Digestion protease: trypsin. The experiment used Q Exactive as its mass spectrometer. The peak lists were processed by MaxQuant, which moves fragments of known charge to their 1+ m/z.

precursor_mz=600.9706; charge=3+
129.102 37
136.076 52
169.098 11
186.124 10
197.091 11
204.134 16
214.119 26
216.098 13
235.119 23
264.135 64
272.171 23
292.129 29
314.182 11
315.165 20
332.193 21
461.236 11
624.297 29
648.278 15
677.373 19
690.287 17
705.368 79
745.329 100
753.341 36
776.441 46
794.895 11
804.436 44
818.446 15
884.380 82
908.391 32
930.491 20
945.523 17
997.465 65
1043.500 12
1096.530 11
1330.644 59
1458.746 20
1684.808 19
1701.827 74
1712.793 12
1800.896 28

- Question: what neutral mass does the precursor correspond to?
  That works out to 1799.890 Da: (m/z − 1.00728) × 3.

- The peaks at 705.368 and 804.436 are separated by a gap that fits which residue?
  The two peaks differ by 99.068; this matches valine (V), residue mass 99.068.

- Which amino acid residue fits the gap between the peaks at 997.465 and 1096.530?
  The observed gap, 99.065, agrees with the residue mass of valine (V), 99.068.

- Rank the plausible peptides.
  {"VNEKPHVIMEYEQGK": "99%"}

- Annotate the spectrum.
  204.134  y2 +GK
332.193  y3 +Q
461.236  y4 +E
624.297  y5 +Y
753.341  y6 +E
884.380  y7 +M
997.465  y8 +I
1096.530  y9 +V
1330.644  y11 +PH
1458.746  y12 +K
1701.827  y14 +NE
214.119  b2 +VN
705.368  b6
804.436  b7 +V
129.102  y1-18
314.182  y3-18
1684.808  y14-17
197.091  b2-17
186.124  a2
315.165  a3
677.373  a6
776.441  a7
1800.896  precursor
235.119  int(PH)
136.076  imm. Y